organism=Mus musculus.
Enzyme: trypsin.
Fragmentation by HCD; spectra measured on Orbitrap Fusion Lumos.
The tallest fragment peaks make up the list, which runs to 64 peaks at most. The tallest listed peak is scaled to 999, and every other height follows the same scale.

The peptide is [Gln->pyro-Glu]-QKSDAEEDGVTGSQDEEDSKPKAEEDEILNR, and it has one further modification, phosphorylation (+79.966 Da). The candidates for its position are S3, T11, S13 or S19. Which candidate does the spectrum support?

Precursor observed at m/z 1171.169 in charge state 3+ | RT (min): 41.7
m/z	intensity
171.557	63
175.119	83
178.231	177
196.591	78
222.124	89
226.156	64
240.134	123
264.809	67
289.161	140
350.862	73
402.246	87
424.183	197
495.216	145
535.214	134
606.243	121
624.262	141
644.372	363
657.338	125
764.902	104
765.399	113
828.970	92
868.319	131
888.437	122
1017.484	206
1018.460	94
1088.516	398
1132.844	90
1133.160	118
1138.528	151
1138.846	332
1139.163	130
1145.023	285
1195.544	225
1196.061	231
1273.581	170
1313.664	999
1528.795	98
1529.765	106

It is S3, and not T11, that fits y21++ at 1195.544 and y23++ at 1273.581. Fits S3, not S13: y20++ at 1145.023, y21++ at 1195.544 and y23++ at 1273.581. Checked against y20++ at 1145.023, y21++ at 1195.544 and y23++ at 1273.581: S3 fits, no fit for S19. The site is S3: [Gln->pyro-Glu]-QKS[Phospho]DAEEDGVTGSQDEEDSKPKAEEDEILNR.

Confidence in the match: 99%
Identified fragments:
175.119: y1
222.124: b2-H2O
226.156: int KP
240.134: b2
289.161: y2
402.246: y3
424.183: b4-H3PO4
495.216: b5-H3PO4
624.262: b6-H3PO4
644.372: y5
657.338: y11++
764.902: y13++
765.399: y13++ isotope
888.437: y7
1017.484: y8
1088.516: y9
1145.023: y20++
1195.544: y21++
1273.581: y23++
1313.664: y11
1528.795: y13